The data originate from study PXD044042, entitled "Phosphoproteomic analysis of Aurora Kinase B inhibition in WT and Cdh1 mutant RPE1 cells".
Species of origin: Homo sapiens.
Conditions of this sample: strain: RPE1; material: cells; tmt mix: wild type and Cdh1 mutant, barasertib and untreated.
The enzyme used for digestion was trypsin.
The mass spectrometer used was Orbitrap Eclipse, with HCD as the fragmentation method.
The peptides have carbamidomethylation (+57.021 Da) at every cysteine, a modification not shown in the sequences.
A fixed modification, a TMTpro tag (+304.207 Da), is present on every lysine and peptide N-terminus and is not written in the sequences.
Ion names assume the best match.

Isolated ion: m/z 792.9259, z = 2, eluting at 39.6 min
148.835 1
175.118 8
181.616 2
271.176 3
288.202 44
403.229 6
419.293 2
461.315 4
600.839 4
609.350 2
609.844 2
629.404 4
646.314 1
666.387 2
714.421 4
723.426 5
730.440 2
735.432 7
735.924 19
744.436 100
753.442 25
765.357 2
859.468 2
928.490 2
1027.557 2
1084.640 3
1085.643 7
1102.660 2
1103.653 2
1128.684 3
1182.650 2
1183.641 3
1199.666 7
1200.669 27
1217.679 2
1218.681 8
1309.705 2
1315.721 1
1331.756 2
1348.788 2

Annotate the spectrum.
m/z 175.118: y1
m/z 288.202: y2
m/z 403.229: y3
m/z 646.314: y6
m/z 461.315: b1
m/z 271.176: y2-NH3
m/z 629.404: b3-H3PO4
m/z 1084.640: b8-H3PO4
m/z 1199.666: b9-H3PO4

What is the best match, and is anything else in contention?
RVS(ph)LVGADDLR
Posterior probability: 99%
Could also be: none close

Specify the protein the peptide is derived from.
Protein scribble homolog (SCRIB, Q14160), residues 1376 to 1386.

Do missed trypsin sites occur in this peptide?
Missed sites: 1, after R1.